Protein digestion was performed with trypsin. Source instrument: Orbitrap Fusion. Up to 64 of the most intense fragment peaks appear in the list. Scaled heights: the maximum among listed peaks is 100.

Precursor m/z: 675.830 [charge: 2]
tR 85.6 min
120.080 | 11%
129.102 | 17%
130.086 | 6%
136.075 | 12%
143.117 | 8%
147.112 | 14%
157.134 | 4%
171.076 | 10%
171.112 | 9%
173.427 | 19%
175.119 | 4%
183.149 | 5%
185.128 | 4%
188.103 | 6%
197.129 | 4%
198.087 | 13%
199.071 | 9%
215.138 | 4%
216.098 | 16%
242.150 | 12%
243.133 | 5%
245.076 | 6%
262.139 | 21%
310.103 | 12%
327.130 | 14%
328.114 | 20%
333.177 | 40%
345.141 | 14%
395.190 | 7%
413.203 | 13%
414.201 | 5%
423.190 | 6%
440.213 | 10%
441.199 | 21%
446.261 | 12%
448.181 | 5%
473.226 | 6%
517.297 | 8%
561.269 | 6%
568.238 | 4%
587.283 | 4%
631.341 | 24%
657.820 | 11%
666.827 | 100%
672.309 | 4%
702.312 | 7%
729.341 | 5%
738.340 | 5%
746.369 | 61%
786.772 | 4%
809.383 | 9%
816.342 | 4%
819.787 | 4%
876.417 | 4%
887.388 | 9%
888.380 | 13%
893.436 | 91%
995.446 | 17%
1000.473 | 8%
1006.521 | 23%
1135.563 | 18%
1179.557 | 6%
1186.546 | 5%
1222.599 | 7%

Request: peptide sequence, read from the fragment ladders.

Since the precursor at m/z 675.830 has charge 2+, its neutral mass is 1349.645 Da.

Here is the y series, read from the C-terminus and starting from water plus a proton (19.018):
y1 147.112: +128.094 = K
y2 262.139: +115.027 = D
y3 333.177: +71.038 = A
y4 446.261: +113.084 = L/I
y5 517.297: +71.036 = A
y6 631.341: +114.044 = N
y7 746.369: +115.028 = D
y8 893.436: +147.067 = F
y9 1006.521: +113.085 = L/I
y10 1135.563: +129.042 = E
y11 1222.599: +87.036 = S
Between the last y ion and the whole peptide (MH+): 128.05 = Q

The b ladder begins at 1.007 (a proton) and is read from the N-terminus:
b2 216.098: +215.091 = perhaps N + T, or Q + S (order unknown)
b3 345.141: +129.043 = E

The matched peptide is QSELFDNAIADK, calculated mass 1349.646 Da. These steps cannot tell L from I.

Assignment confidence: 0.99
Identified fragments:
m/z 120.080: imm F
m/z 129.102: y1-H2O+
m/z 130.086: y1-NH3+
m/z 147.112: y1+
m/z 157.134: int. AI-CO
m/z 185.128: int. AI
m/z 188.103: a2+
m/z 198.087: b2-H2O+
m/z 199.071: b2-NH3+
m/z 215.138: int. EL-CO
m/z 216.098: b2+
m/z 243.133: int. EL
m/z 262.139: y2+
m/z 327.130: b3-H2O+
m/z 328.114: b3-NH3+
m/z 333.177: y3+
m/z 345.141: b3+
m/z 414.201: int. DNAI
m/z 440.213: b4-H2O+
m/z 441.199: b4-NH3+
m/z 446.261: y4+
m/z 448.181: int. FDNA
m/z 517.297: y5+
m/z 587.283: b5-H2O+
m/z 631.341: y6+
m/z 666.827: p-H2O++
m/z 702.312: b6-H2O+
m/z 729.341: y7-NH3+
m/z 746.369: y7+
m/z 876.417: y8-NH3+
m/z 887.388: b8-H2O+
m/z 888.380: b8-NH3+
m/z 893.436: y8+
m/z 1000.473: b9-H2O+
m/z 1006.521: y9+
m/z 1135.563: y10+
m/z 1186.546: b11-H2O+
m/z 1222.599: y11+